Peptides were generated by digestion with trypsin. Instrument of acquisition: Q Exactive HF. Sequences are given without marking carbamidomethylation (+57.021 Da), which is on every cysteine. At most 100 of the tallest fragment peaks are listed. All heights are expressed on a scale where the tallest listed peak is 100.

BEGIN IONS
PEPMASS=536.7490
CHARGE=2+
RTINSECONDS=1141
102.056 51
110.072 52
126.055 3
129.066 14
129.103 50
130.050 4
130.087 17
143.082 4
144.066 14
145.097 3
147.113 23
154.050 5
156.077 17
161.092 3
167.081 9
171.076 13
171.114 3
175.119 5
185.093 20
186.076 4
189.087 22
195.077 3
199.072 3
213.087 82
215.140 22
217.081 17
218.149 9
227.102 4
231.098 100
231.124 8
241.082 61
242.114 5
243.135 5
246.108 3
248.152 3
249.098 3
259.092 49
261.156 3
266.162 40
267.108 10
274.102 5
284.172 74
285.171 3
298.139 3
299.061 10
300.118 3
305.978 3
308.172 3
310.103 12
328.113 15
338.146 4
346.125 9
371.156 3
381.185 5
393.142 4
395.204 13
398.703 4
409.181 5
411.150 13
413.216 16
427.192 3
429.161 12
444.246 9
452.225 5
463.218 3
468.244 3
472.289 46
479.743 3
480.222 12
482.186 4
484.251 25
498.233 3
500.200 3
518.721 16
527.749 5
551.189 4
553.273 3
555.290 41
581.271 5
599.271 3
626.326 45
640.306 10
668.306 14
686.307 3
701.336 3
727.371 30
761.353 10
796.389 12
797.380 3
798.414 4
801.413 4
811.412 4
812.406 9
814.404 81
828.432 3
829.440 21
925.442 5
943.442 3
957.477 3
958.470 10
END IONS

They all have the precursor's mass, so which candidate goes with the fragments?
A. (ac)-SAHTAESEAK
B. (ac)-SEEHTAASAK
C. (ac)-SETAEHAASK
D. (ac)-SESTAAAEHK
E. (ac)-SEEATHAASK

Answer: D
Matches (b and y ions) = 5 for A, 6 for B, 5 for C, 12 for D and 5 for E.

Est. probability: 90%
Peak annotations:
147.11  y1+
284.17  y2+
413.22  y3+
484.25  y4+
555.29  y5+
626.33  y6+
727.37  y7+
814.40  y8+
943.44  y9+
130.05  b1+
259.09  b2+
346.13  b3+
129.10  y1-H2O+
130.09  y1-NH3+
266.16  y2-H2O+
395.20  y3-H2O+
796.39  y8-H2O+
797.38  y8-NH3+
398.70  y8-H2O++
925.44  y9-H2O+
463.22  y9-H2O++
241.08  b2-H2O+
328.11  b3-H2O+
429.16  b4-H2O+
500.20  b5-H2O+
102.06  a1+
231.10  a2+
527.75  prec-H2O++
143.08  internal-AA
161.09  internal-ST-CO
171.08  internal-ST-H2O
189.09  internal-ST
199.07  internal-ES-H2O
217.08  internal-ES
249.10  internal-EH-H2O
267.11  internal-EH
338.15  internal-AEH
409.18  internal-AAEH
110.07  Imm-H